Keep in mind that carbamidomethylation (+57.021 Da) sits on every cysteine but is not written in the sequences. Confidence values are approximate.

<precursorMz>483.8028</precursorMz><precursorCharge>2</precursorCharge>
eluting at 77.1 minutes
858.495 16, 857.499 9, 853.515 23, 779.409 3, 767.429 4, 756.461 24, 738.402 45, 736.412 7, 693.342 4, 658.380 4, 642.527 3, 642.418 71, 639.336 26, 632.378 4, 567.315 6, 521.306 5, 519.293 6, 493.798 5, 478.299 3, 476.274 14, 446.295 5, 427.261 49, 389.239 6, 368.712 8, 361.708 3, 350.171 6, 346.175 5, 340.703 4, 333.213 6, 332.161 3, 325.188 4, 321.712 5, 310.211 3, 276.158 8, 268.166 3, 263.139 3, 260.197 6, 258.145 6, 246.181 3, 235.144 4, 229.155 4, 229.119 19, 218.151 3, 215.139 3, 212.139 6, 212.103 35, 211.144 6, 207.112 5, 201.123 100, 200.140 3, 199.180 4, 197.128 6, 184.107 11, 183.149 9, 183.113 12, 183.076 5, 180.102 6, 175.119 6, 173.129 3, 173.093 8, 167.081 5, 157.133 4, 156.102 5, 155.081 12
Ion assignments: {"246.181": "y2+ +VK", "333.213": "y3+ +S", "446.295": "y4+ +L", "642.418": "y6+ +PV", "321.712": "y6++", "756.461": "y7+ +N", "853.515": "y8+ +P", "427.261": "y8++", "211.144": "b2+ +IP", "325.188": "b3+ +N", "521.306": "b5+ +PV", "229.155": "y2-NH3+", "215.139": "y4-NH3++", "183.149": "a2+", "310.211": "int PVL"}
Possible peptides:
1) IPNPVLSVK, very high
Theoretical neutral mass: 965.5910 Da
Precursor mass error: +0.1 ppm
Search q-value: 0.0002
Protein's organism: Aquifex aeolicus
Neutral mass: 965.591 Da

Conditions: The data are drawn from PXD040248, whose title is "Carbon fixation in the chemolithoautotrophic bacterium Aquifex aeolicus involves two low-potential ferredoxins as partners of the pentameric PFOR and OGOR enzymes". The material is from Aquifex aeolicus. Recorded for this sample: strain: VF5; material: cells; medium: SME mineral medium with thiosulfate under H2/CO2; time: late exponential phase; extract: total protein extract (5% SDS), S-Trap digestion. Protease for the digest: trypsin. Recorded with HCD fragmentation (instrument: Q Exactive).